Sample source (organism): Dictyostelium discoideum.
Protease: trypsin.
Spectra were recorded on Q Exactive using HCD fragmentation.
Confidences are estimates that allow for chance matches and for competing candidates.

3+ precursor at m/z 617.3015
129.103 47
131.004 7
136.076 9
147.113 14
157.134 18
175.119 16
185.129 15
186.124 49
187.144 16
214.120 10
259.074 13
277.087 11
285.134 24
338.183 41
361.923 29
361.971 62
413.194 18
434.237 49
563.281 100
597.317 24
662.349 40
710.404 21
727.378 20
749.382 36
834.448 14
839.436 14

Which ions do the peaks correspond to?
175.119 -> y1, 434.237 -> y4, 563.281 -> y5, 662.349 -> y6, 749.382 -> y7, 285.134 -> b2, 413.194 -> b3, 597.317 -> b5, 710.404 -> b6, 839.436 -> b7, 157.134 -> internal AL-CO, 185.129 -> internal AL, 259.074 -> internal EM[Oxidation]-H2O, 277.087 -> internal EM[Oxidation]

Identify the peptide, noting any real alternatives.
{"FHQALLEM[Oxidation]DSVESATR": "99%"}

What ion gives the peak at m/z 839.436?
The signal at m/z 839.436 is annotated b7: the first 7 residues (FHQALLE), charge 1+.

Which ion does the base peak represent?
The annotation at m/z 563.281 is y5, which stands for the last 5 residues (ESATR), charge 1+.